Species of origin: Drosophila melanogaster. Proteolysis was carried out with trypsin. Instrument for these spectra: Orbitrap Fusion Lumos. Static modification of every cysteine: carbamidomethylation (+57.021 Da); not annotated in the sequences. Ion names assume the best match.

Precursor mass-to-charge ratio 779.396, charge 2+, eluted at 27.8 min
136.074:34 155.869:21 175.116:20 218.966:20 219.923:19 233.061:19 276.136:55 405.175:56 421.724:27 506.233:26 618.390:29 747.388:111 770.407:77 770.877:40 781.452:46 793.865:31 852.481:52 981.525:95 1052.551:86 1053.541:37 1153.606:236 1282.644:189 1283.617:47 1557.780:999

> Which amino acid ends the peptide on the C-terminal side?
That is lysine (K).

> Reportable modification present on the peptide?
Yes, the peptide has oxidation on M1.

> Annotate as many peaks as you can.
[(618.39, "y6"), (781.45, "y7 +Y"), (852.48, "y8 +A"), (981.53, "y9 +E"), (1052.55, "y10 +A"), (1153.61, "y11 +T"), (1282.64, "y12 +E"), (276.14, "b2 +M[+15.9949]K"), (405.18, "b3 +E"), (506.23, "b4 +T"), (770.88, "parent-NH3++"), (1557.78, "parent"), (136.07, "imm Y")]

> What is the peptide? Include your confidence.
M[+15.9949]KETAEAYLGTTVK
Estimated probability: 99%

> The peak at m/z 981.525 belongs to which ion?
The signal at m/z 981.525 is annotated y9: the last 9 residues (EAYLGTTVK), charge 1+.

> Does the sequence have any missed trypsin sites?
1: after K2.